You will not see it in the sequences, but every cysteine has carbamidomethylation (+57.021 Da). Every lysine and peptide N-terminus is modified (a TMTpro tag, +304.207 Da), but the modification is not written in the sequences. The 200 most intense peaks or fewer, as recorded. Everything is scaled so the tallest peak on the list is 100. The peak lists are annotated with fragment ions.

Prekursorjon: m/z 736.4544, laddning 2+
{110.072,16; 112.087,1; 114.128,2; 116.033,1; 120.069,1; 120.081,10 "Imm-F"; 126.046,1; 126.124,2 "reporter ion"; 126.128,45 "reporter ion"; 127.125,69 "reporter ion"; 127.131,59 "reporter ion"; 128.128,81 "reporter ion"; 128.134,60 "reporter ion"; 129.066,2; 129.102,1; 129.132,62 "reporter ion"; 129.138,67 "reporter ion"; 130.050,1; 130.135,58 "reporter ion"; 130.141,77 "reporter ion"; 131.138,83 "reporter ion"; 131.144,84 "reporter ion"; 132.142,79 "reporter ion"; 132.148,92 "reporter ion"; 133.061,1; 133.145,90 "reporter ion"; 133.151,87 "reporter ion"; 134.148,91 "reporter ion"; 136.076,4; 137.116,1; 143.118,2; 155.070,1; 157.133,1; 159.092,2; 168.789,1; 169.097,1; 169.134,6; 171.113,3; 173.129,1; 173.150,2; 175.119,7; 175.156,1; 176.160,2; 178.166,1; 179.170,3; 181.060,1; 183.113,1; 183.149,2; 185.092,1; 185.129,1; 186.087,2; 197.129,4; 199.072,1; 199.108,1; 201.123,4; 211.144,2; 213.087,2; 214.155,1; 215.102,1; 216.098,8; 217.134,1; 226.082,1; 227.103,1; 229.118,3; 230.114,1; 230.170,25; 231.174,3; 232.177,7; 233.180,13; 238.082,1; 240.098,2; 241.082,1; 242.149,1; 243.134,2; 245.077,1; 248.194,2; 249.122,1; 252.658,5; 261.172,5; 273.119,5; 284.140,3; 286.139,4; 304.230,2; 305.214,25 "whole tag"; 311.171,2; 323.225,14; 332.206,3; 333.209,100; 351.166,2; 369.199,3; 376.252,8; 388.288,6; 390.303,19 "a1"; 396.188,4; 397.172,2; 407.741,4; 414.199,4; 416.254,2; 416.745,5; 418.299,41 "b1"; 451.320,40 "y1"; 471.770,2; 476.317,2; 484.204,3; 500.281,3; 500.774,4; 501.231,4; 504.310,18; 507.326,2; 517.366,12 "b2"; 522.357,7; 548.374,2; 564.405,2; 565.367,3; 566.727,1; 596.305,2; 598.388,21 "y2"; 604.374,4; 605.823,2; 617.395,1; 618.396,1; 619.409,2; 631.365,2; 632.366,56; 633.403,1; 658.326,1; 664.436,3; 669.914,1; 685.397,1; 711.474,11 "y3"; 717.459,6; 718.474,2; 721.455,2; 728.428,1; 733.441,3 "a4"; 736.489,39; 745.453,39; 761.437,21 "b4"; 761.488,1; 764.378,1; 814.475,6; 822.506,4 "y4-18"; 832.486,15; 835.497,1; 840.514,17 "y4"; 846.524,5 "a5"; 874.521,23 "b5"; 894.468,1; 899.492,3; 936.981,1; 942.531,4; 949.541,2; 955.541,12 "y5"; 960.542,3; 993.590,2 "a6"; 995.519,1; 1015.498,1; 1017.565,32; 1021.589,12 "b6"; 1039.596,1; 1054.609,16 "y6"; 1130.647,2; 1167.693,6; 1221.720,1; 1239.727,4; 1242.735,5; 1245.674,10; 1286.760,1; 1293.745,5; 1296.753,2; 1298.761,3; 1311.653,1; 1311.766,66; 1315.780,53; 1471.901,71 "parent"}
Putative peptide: IVDELFK, probability 0.99
Chemical formula: C57[13C]14H116N10[15N]4O18
Monoisotopic mass: 1470.8943 Da
Matched intensity: 66%
Cleavages seen: 6 of 6
From protein: UBX domain-containing protein 2B (UBXN2B, A0A9F2WGE4)
Taxon: Python bivittatus
Precursor neutral mass: 1470.894 Da
Order taken from the database: none

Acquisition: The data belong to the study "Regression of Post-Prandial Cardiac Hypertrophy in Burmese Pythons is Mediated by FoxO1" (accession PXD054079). The origin of the sample is Python bivittatus. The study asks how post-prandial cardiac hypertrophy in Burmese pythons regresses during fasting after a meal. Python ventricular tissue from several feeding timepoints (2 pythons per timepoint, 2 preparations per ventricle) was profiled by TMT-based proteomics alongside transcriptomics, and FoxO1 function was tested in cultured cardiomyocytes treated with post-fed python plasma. enzyme=trypsin. The mass spectrometer used for acquisition was Q Exactive HF-X. Charge deconvolution was applied to those fragments whose charge was readable.